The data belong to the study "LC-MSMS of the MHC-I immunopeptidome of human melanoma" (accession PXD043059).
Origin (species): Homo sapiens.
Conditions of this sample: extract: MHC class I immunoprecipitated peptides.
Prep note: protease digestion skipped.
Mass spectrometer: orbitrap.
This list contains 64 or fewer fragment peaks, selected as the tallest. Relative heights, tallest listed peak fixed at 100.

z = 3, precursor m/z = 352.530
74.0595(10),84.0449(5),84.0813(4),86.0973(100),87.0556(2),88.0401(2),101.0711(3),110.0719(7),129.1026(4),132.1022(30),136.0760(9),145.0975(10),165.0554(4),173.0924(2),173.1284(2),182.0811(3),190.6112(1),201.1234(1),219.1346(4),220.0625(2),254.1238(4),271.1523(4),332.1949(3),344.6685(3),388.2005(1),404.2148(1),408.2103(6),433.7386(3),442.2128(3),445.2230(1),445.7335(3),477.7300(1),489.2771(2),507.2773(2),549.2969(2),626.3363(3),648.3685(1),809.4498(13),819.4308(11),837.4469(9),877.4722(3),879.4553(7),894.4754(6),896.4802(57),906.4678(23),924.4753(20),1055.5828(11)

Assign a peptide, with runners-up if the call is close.
NRHVRSSSL
ID confidence: 99%

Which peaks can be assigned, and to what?
132.1022 (y1), 219.1346 (y2), 549.2969 (y5), 648.3685 (y6), 271.1523 (b2), 408.2103 (b3), 507.2773 (b4), 332.1949 (b5^2), 837.4469 (b7), 924.4753 (b8), 201.1234 (y2-H2O), 254.1238 (b2-NH3), 819.4308 (b7-H2O), 906.4678 (b8-H2O), 87.0556 (a1), 809.4498 (a7), 896.4802 (a8), 86.0973 (immonium L/I), 110.0719 (immonium H)

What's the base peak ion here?
m/z 86.0973: immonium L/I, the immonium ion of leucine or isoleucine.

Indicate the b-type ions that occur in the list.
b2, b3, b4, b5, b7 and b8.

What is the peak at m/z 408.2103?
The peak at m/z 408.2103 comes from b3, that is, the first 3 residues (NRH), charge 1+.